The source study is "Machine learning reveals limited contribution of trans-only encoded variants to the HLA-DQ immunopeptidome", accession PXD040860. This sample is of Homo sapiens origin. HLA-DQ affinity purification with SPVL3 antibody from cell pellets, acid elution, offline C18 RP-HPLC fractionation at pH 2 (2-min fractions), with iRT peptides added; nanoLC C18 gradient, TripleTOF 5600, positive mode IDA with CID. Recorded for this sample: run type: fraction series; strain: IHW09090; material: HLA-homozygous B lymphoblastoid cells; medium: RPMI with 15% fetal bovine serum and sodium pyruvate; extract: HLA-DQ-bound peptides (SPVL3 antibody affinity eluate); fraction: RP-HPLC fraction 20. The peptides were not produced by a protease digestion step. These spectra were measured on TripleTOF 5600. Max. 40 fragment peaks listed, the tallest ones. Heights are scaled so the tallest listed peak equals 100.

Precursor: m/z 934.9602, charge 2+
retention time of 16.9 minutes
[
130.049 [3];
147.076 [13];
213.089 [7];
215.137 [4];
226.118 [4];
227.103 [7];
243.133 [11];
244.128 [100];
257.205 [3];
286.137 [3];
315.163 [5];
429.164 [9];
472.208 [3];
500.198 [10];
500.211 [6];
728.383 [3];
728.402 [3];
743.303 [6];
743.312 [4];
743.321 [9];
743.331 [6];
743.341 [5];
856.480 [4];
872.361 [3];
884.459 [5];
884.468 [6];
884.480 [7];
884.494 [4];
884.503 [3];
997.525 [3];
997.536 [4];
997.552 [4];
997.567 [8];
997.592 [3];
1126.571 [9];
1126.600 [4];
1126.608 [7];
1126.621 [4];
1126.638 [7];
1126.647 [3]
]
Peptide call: LEIDKEGVIEPDTDAPQ (prob. 99%)
Elemental formula: C80H129N19O32; Calculated mass: 1867.9051 Da; Precursor mass error: +0.4 ppm; Cleavages seen: 8 of 16; Order not shown by the fragments: L1-E2, I3-E6, G7-V8, P11-D14
Fragment assignments: y1+ at 147.08 | y2+ at 244.13 | y3+ at 315.16 | y7+ at 743.32 | y8+ at 872.36 | b2+ at 243.13 | b6+ at 728.38 | b8+ at 884.47 | b9+ at 997.55 | b10+ at 1126.60 | y1-NH3+ at 130.05 | y2-H2O+ at 226.12 | y2-NH3+ at 227.10 | a2+ at 215.14 | a8+ at 856.48 | internal EGV at 286.14 | internal PDTDA at 500.20